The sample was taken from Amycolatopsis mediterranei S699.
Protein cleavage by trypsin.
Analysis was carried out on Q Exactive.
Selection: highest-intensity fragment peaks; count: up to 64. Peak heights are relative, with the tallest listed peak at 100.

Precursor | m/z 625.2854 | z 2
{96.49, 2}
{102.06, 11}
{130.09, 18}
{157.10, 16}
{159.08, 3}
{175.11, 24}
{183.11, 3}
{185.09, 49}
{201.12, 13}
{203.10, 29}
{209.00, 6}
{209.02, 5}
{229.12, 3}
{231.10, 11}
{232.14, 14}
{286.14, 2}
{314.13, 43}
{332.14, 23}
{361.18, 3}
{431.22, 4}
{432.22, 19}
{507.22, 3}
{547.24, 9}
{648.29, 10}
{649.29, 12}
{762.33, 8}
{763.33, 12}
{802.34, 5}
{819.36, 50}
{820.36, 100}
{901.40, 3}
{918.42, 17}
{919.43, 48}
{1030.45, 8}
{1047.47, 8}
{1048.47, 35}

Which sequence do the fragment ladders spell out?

The neutral mass calculated from the precursor m/z 625.2854 and charge 2+ is 1248.556 Da.

y series, read from the C-terminus, beginning at water plus a proton (19.018):
y2 232.14: +213.12 = a gap consistent with G + R, or N + V
y3 361.18: +129.04 = E
y4 432.22: +71.04 = A
y5 547.24: +115.02 = D
y6 648.29: +101.05 = T
y7 762.33: +114.04 = N
y8 819.36: +57.03 = G
y9 918.42: +99.06 = V
y10 1047.47: +129.05 = E
Gap between the last y ion and the whole peptide (MH+): 202.09 = a gap consistent with A + M, or T + T

b ladder, starting at 1.007 for a proton, read from the N-terminus:
b2 203.10: +202.09 = a gap consistent with A + M, or T + T
b3 332.14: +129.04 = E
b4 431.22: +99.08 = V

From these steps alone: [202.09]EVGNTDAE[213.12].

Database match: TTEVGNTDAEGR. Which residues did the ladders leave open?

TT accounts for the 202.09 gap (calc. 202.095).
GR accounts for the 213.12 gap (calc. 213.123).
Peptide mass: 1248.558 Da (calculated).

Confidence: very strong
Annotation: {"102.06": "E immonium", "157.10": "VG internal", "175.11": "a2", "185.09": "b2-H2O", "201.12": "EV-CO internal", "203.10": "b2", "229.12": "EV internal", "231.10": "TE internal", "232.14": "y2", "286.14": "EVG internal", "314.13": "b3-H2O", "332.14": "b3", "361.18": "y3", "431.22": "b4", "432.22": "y4", "547.24": "y5", "648.29": "y6", "762.33": "y7", "802.34": "y8-NH3", "819.36": "y8", "901.40": "y9-NH3", "918.42": "y9", "1030.45": "y10-NH3", "1047.47": "y10"}